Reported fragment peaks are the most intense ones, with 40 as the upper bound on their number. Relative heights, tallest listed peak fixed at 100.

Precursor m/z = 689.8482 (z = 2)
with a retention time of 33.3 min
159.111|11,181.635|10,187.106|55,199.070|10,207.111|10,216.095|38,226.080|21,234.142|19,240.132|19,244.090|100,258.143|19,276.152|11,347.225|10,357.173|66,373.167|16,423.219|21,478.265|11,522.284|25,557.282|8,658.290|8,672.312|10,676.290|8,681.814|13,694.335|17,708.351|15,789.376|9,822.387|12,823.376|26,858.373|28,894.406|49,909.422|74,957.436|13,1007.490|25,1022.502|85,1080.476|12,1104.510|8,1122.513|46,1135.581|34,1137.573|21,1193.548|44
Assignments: 244.09 b2, 1022.50 y9, 909.42 y8, 357.17 b3, 216.10 a2, 1135.58 y10, 226.08 b2-H2O, 234.14 y2, 694.34 y6, 822.39 y7, 478.27 y4, 347.23 y3, 557.28 b5
Hits:
1. NEILSQTDMISK 99%
Modifications: none; Share of listed intensity explained: 48%; Backbone bonds with an ion: 8 of 11; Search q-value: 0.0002; Protein: Protein BZZ1 (BZZ1, P38822); Species: Saccharomyces cerevisiae; Measured neutral mass: 1377.682 Da

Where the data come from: Organism of origin: Saccharomyces cerevisiae. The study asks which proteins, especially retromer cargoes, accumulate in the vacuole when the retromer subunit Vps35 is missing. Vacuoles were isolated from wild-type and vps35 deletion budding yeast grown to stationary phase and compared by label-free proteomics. Sample conditions: strain: BY4741; material: isolated vacuoles; genotype: vps35 deletion; time: stationary phase. Digested with trypsin. Acquired on Orbitrap Eclipse with HCD.